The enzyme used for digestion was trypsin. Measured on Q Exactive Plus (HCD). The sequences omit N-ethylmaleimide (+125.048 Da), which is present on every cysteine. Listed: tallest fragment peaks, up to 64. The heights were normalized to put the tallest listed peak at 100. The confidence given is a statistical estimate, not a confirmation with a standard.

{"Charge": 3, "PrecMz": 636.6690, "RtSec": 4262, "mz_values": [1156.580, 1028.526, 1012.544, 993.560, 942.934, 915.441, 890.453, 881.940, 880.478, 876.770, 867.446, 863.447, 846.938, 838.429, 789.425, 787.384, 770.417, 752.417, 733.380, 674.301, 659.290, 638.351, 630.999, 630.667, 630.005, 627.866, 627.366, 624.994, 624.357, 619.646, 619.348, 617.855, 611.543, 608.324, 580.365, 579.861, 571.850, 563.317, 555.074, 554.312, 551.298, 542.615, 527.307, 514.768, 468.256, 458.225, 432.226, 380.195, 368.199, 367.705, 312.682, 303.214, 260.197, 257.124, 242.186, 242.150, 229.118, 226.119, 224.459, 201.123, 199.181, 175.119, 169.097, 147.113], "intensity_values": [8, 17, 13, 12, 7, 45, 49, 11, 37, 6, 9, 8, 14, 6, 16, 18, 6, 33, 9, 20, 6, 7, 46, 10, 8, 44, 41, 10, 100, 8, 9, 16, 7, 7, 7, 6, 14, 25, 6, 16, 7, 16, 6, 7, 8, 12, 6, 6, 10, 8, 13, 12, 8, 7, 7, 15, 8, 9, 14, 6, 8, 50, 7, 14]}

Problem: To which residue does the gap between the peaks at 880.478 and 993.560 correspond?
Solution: The gap amounts to 113.082; the matching residue is leucine or isoleucine (L/I) at residue mass 113.084.

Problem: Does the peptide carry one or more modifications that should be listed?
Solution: The answer is no.

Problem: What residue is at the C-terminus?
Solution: Arginine, R.

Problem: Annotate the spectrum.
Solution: y(1) = 175.119, y(2) = 303.214, y(4) = 527.307, y(5) = 624.357, y(5)^2 = 312.682, y(6) = 752.417, y(7) = 880.478, y(8) = 993.560, y(10)^2 = 617.855, y(13)^2 = 789.425, y(14)^2 = 846.938, y(15)^2 = 890.453, b(6) = 674.301, b(7) = 787.384, b(8) = 915.441, b(8)^2 = 458.225, b(9) = 1028.526, b(9)^2 = 514.768, b(10) = 1156.580, b(15)^2 = 867.446, y(6)-18^2 = 367.705, y(6)-17^2 = 368.199, y(7)-17 = 863.447, y(7)-17^2 = 432.226, y(14)-17^2 = 838.429, y(15)-17^2 = 881.940, prec-18^3 = 630.667, prec-17^3 = 630.999, int(DL-28) = 201.123, int(QP) = 226.119, int(DL) = 229.118, int(LQ) = 242.150, int(QQ) = 257.124

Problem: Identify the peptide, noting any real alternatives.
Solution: KSDLDDLQLQQPSHKR
Estimated probability: 0.99

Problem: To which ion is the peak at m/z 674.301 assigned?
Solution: The ion b(6) accounts for m/z 674.301: the first 6 residues (KSDLDD), charge 1+.

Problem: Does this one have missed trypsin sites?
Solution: missed=2; after K1 and K15.

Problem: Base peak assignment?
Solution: The m/z 624.357 peak is y(5), meaning the last 5 residues (PSHKR), charge 1+.

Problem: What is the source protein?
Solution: MOG interacting and ectopic P-granules protein 1 (CG42245-RA, Q3KN57), residues 346 to 361; number of other genes with the same peptide: 1.